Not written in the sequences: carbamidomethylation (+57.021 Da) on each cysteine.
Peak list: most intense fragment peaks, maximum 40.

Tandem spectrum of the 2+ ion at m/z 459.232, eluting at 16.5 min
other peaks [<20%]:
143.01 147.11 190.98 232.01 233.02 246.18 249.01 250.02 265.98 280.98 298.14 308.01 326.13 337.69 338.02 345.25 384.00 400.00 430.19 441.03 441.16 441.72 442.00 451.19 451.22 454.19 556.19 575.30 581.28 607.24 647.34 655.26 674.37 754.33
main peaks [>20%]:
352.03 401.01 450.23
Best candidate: QDVDDVVK - 99%
PTMs: none
Calculated mass: 916.4502 Da
Intensity explained: 41%
Bonds covered: 5 of 7
Neutral mass: 916.449 Da
Order taken from the database: Q1-D2
Annotated peaks: y1 = 147.11; y2 = 246.18; b3-17 = 326.13; y6^2+ = 337.69; y3 = 345.25; b4-17 = 441.16; precursor-18^2+ = 450.23; b5-17 = 556.19; y5 = 575.30; b6-17 = 655.26; y6 = 674.37; b7-17 = 754.33

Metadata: organism=Staphylococcus aureus. Activity-based protein profiling was used to find active retaining glycosidases in methicillin-resistant Staphylococcus aureus as possible drug targets. Live USA300 JE2 cells were labelled with a cocktail of three biotinylated glycosidase probes or with DMSO vehicle, in three biological replicates, and the probe-bound proteins were enriched on streptavidin and identified by LC-MS/MS. Candidate enzymes were then tested by CRISPRi silencing for growth, biofilm formation and virulence. Sample conditions: strain: USA300 JE2; material: cells; medium: tryptic soy agar with 100 mM MgCl2; time: 24 h growth; extract: streptavidin enrichment of probe-labelled proteins. The proteins underwent trypsin digestion. Mass spectrometer LTQ Orbitrap, fragmentation CID.